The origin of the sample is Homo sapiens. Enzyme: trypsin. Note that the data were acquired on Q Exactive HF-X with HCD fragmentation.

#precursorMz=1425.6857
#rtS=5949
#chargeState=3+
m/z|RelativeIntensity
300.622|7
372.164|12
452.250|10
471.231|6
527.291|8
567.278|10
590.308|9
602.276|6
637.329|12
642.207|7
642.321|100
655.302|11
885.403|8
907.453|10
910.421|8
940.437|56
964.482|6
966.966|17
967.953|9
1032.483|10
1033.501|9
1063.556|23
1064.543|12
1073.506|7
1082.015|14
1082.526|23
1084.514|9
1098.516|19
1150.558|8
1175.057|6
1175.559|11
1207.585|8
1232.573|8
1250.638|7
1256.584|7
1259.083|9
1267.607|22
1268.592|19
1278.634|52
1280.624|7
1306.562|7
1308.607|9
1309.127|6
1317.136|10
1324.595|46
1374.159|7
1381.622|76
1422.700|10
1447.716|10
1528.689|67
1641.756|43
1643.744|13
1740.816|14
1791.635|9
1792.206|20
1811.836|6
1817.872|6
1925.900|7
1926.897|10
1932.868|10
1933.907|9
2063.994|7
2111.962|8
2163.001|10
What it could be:
1. RLQEDPPAGVSGAPSENNIMVWNAVIFGPEGTPFEDGTFK at M+1 | fair
2. RLQEDPPAGVSGAPSENNIMVWN[+0.9840]AVIFGPEGTPFEDGTFK | speculative
Deamidation and a 13C precursor both add about 1 Da.
Species: Homo sapiens
Explained peaks, taking the likeliest candidate:
372.164  int WNA
452.250  y4
471.231  int VWNA
527.291  b4
567.278  y5
642.321  b5
655.302  int PSENNI
907.453  b8
910.421  b18 2+
940.437  y8
964.482  b9
966.966  b19 2+
1032.483  b20 2+
1063.556  b10
1073.506  b21-NH3 2+
1082.015  b21 2+
1082.526  b21 2+ iso1
1098.516  y10
1175.057  b22 2+
1175.559  b22 2+ iso1
1207.585  b12
1250.638  a13
1259.083  b24-NH3 2+
1267.607  b24 2+
1278.634  b13
1308.607  b25-NH3 2+
1317.136  b25 2+
1324.595  y12
1381.622  y13
1528.689  y14
1641.756  y15
1740.816  y16
1925.900  y18
1926.897  y18 iso1
2063.994  b20